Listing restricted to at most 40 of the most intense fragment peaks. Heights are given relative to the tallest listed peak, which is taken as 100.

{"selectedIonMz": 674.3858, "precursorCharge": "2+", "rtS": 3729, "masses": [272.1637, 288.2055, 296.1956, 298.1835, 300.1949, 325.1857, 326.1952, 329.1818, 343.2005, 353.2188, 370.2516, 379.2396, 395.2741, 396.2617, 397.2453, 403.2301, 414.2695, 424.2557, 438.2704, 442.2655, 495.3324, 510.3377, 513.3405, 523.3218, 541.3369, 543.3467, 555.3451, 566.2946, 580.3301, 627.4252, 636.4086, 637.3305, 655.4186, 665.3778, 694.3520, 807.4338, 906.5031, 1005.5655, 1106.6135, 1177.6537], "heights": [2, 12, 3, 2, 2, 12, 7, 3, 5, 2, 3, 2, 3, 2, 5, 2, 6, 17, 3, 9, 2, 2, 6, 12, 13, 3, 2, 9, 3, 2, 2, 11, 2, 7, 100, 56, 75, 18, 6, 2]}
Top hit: GIATVVLGAYDLR
Certainty: secure
Modified residues: none
Molecular formula: C61H102N16O18
Theoretical neutral mass: 1346.7558 Da
Error: +0.9 ppm
Cleavages seen: 10 of 12
From protein: Azurocidin (AZU1, A0AAA9RU90)
Location: 281-293
Protein's organism: Bos taurus
Observed mass: 1346.757 Da
Cleavage: one end was not made by the enzyme
Order taken from the database: G1-I2, L12-R13
Fragment annotation:
* 288.2055 = y2
* 325.1857 = b4-H2O
* 343.2005 = b4
* 403.2301 = y3
* 414.2695 = a5
* 424.2557 = b5-H2O
* 442.2655 = b5
* 513.3405 = a6
* 523.3218 = b6-H2O
* 541.3369 = b6
* 566.2946 = y4
* 580.3301 = y11-H2O++
* 636.4086 = b7-H2O
* 637.3305 = y5
* 665.3778 = p-H2O++
* 694.3520 = y6
* 807.4338 = y7
* 906.5031 = y8
* 1005.5655 = y9
* 1106.6135 = y10
* 1177.6537 = y11

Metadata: The material is from Bos taurus. Conditions of this sample: material: feces; setting: rewilded free-ranging herd, forest and coastal foraging; extract: microbial cell protein, in-gel tryptic digest. Digestion: trypsin. Spectrometer: timsTOF Pro.